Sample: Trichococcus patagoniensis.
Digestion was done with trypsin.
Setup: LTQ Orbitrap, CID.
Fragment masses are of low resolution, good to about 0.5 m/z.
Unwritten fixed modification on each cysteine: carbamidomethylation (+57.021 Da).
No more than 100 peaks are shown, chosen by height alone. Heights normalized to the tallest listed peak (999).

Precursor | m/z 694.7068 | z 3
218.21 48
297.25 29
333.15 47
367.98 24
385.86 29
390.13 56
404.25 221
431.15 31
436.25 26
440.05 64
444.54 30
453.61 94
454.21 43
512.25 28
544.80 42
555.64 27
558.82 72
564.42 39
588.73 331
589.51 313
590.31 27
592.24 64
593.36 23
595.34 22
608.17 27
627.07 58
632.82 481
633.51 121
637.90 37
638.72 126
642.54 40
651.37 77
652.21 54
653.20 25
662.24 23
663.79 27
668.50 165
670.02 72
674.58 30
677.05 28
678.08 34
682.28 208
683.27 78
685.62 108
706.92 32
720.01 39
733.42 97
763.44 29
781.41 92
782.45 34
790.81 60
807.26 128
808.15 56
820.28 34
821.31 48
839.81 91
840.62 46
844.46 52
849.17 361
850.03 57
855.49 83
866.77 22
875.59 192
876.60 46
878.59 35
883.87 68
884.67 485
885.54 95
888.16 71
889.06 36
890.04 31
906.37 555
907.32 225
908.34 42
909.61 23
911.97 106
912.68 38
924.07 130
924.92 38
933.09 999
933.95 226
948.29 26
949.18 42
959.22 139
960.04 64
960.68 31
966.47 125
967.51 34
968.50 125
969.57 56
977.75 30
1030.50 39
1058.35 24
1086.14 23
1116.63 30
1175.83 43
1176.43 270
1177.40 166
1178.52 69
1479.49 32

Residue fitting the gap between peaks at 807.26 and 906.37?
Between the peaks lies a gap of 99.11, matching valine (V), for which the residue mass is 99.07.

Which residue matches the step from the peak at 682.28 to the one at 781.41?
The interval measures 99.13 and matches valine (V), residue mass 99.07.

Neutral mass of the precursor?
From (m/z − 1.00728) × 3 we get 2081.099 Da.

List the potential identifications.
ADKAGNIHVPIGKVSFDDAK
Conf.: 99%
Also possible: nothing close

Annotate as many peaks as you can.
933.09 -> b18++ | 906.37 -> b9 | 884.67 -> y17++ | 632.82 -> y18+++ | 849.17 -> y16++ | 588.73 -> y11++ | 1176.43 -> y11 | 907.32 -> b9 iso1 | 404.25 -> b8++ | 682.28 -> y6 | 875.59 -> b17++ or y17-H2O++ | 1177.40 -> y11 iso1 | 924.07 -> b18-H2O++ | 807.26 -> b8 | 638.72 -> y12++ | 966.47 -> y9 | 968.50 -> b19++ | 453.61 -> b9++ | 781.41 -> y7 | 839.81 -> y16-H2O++ | 683.27 -> y6 iso1 | 651.37 -> b13++ | 558.82 -> b11++ | 808.15 -> b8 iso1 | 333.15 -> y3 | 967.51 -> y9 iso1 | 782.45 -> y7 iso1 | 706.92 -> y13++ | 1116.63 -> b11

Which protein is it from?
Large ribosomal subunit protein uL1 (rplA, A0A2T5IJB3), residues 165 to 184.